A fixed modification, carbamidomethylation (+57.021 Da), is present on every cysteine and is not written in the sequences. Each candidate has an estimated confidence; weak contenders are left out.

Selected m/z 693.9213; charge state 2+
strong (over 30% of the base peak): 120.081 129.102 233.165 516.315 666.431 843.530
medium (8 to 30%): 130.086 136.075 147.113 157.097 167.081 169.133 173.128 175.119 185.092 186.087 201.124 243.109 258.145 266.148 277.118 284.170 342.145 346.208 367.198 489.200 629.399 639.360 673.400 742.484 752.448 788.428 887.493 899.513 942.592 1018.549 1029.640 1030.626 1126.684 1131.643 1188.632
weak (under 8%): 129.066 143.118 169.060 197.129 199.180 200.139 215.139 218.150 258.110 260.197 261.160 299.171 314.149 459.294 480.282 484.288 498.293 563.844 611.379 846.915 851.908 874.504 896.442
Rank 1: FIPSVTLIGIGAAK
Confidence in the match: almost certain
Modified residues: none
Chemical formula: C66H111N15O17
Calculated monoisotopic mass: 1385.8282 Da
Precursor error: -0.1 ppm
Matched intensity: 56%
Cleavage: one end was not made by the enzyme
Matched peaks: 120.08 imm(F); 129.07 internal GA; 129.10 y1-H2O; 130.09 y1-NH3; 147.11 y1; 157.10 internal PS-CO; 167.08 internal PS-H2O; 185.09 internal PS; 197.13 internal TL-H2O; 200.14 y2-H2O; 201.12 y2-NH3; 215.14 internal TL; 218.15 y2; 233.17 a2; 261.16 b2; 299.17 internal GIGA; 346.21 y4; 459.29 y5; 498.29 internal PSVTL; 516.32 y6; 563.84 y12²⁺; 611.38 y13-H2O²⁺; 629.40 y7; 742.48 y8; 843.53 y9; 942.59 y10; 1029.64 y11; 1126.68 y12

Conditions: The protease used was trypsin. Peptides were fragmented with HCD and the spectra were recorded on Q Exactive.